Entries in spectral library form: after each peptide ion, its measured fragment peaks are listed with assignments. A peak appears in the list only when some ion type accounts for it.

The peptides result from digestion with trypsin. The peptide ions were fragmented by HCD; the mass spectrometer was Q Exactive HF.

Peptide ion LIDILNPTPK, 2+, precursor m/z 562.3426
* 84.08/8 (Imm-K-NH3)
* 86.10/100 (Imm-L/I)
* 87.06/2 (Imm-N)
* 129.10/12 (y1-H2O)
* 130.09/4 (y1-NH3)
* 147.11/8 (y1)
* 171.11/3 (internal-PT-CO)
* 199.11/2 (internal-PT)
* 199.18/45 (a2)
* 200.14/2 (internal-LN-CO)
* 201.12/9 (internal-ID-CO)
* 212.10/3 (internal-NP)
* 226.16/2 (y2-H2O)
* 227.18/10 (b2)
* 228.13/3 (internal-LN)
* 229.12/5 (internal-ID)
* 244.17/12 (y2)
* 342.20/13 (b3)
* 424.26/6 (y4-H2O)
* 442.27/7 (y4)
* 456.25/2 (internal-DILN)
* 556.31/5 (y5)
* 669.39/6 (y6)
* 782.48/4 (y7)
* 879.50/1 (y8-H2O)
* 897.51/20 (y8)
Reliability: 99%

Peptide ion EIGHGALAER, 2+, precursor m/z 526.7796
* 84.05/4 (Imm-E-H2O)
* 86.10/18 (Imm-L/I)
* 101.07/2 (internal-GA-CO)
* 102.06/5 (a1)
* 110.07/50 (Imm-H)
* 112.09/3 (Imm-R-NH3)
* 129.07/4 (internal-GA)
* 158.09/4 (y1-NH3)
* 167.09/23 (internal-GH-CO)
* 175.12/34 (y1)
* 195.09/25 (internal-GH)
* 201.09/3 (internal-AE)
* 215.14/42 (a2)
* 225.12/6 (b2-H2O)
* 242.15/2 (internal-GAL)
* 243.13/3 (b2)
* 252.11/4 (internal-GHG)
* 287.14/3 (y2-NH3)
* 304.16/4 (y2)
* 308.17/2 (internal-IGH)
* 323.15/2 (internal-GHGA)
* 358.17/4 (y3-NH3)
* 368.20/2 (y7-H2O^2)
* 375.20/10 (y3)
* 377.20/48 (y7^2)
* 405.72/28 (y8^2)
* 409.22/6 (a4)
* 419.20/10 (b4-H2O)
* 437.21/3 (b4)
* 462.26/6 (y9^2)
* 476.23/7 (b5-H2O)
* 488.28/11 (y4)
* 517.77/37 (precursor-H2O^2)
* 547.26/6 (b6-H2O)
* 559.32/17 (y5)
* 565.27/2 (b6)
* 599.32/2 (y6-NH3)
* 616.34/100 (y6)
* 660.35/4 (b7-H2O)
* 731.39/3 (b8-H2O)
* 753.40/9 (y7)
* 810.42/35 (y8)
Reliability: 99%

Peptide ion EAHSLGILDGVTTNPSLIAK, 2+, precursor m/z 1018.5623
* 147.11/28 (y1)
* 167.08/12 (internal-PS-H2O)
* 171.11/15 (internal-LG)
* 185.09/13 (internal-PS)
* 200.14/10 (y2-H2O)
* 201.12/11 (y2-NH3)
* 218.15/38 (y2)
* 225.10/28 (internal-HS)
* 280.17/16 (internal-PSL-H2O)
* 298.18/20 (internal-PSL)
* 320.14/37 (b3-H2O)
* 331.23/32 (y3)
* 338.15/100 (b3)
* 397.18/11 (a4)
* 407.17/58 (b4-H2O)
* 411.26/11 (internal-PSLI)
* 425.18/59 (b4)
* 444.32/10 (y4)
* 510.27/14 (a5)
* 520.25/58 (b5-H2O)
* 538.26/32 (b5)
* 577.27/34 (b6-H2O)
* 595.28/71 (b6)
* 628.40/100 (y6)
* 680.37/22 (a7)
* 690.36/22 (b7-H2O)
* 708.37/64 (b7)
* 742.45/22 (y7)
* 803.44/14 (b8-H2O)
* 821.45/23 (b8)
* 843.50/13 (y8)
* 936.48/24 (b9)
* 944.54/35 (y9)
* 993.50/15 (b10)
* 1009.55/13 (precursor-H2O^2)
* 1092.57/29 (b11)
* 1100.63/55 (y11)
* 1175.61/14 (b12-H2O)
* 1215.66/41 (y12)
* 1328.75/60 (y13)
* 1390.70/12 (b14-H2O)
* 1391.70/15 (b14-NH3)
* 1408.71/22 (b14)
* 1498.85/52 (y15)
* 1611.94/16 (y16)
* 1612.94/18 (y16 iso1)
* 1698.97/20 (y17)
Reliability: 99%

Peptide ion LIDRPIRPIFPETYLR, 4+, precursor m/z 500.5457
* 158.09/7 (y1-NH3)
* 175.12/38 (y1)
* 183.15/8 (internal-PI-CO)
* 199.11/8 (internal-PE-CO)
* 199.18/35 (a2)
* 201.12/11 (internal-ID-CO)
* 211.14/5 (internal-PI)
* 227.10/7 (internal-PE)
* 227.18/12 (b2)
* 229.12/6 (internal-ID)
* 237.12/9 (internal-TY-CO)
* 265.12/8 (internal-TY)
* 271.18/9 (y2-NH3)
* 288.20/25 (y2)
* 380.70/9 (y6-H2O^2)
* 389.71/9 (y6^2)
* 432.78/5 (b7^2)
* 451.27/29 (y3)
* 537.84/51 (b9^2)
* 552.32/61 (y4)
* 591.67/44 (y14^3)
* 611.38/100 (b10^2)
* 629.36/65 (y15^3)
* 663.35/16 (y5-H2O)
* 681.36/20 (y5)
* 724.43/21 (b12^2)
* 751.43/16 (y12^2)
* 760.40/5 (y6-H2O)
* 778.41/20 (y6)
Reliability: 99%

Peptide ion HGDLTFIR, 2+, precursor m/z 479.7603
* 74.06/5 (Imm-T)
* 86.10/100 (Imm-L/I)
* 88.04/2 (Imm-D)
* 110.07/89 (Imm-H)
* 120.08/14 (Imm-F)
* 158.09/3 (y1-NH3)
* 167.09/5 (a2)
* 175.12/20 (y1)
* 187.14/4 (internal-LT-CO)
* 195.09/14 (b2)
* 197.13/3 (internal-LT-H2O)
* 215.14/3 (internal-LT)
* 271.18/3 (y2-NH3)
* 292.10/2 (b3-H2O)
* 310.12/4 (b3)
* 470.75/3 (precursor-H2O^2)
* 536.32/2 (y4)
* 649.40/10 (y5)
* 764.43/5 (y6)
* 821.45/16 (y7)
Reliability: 99%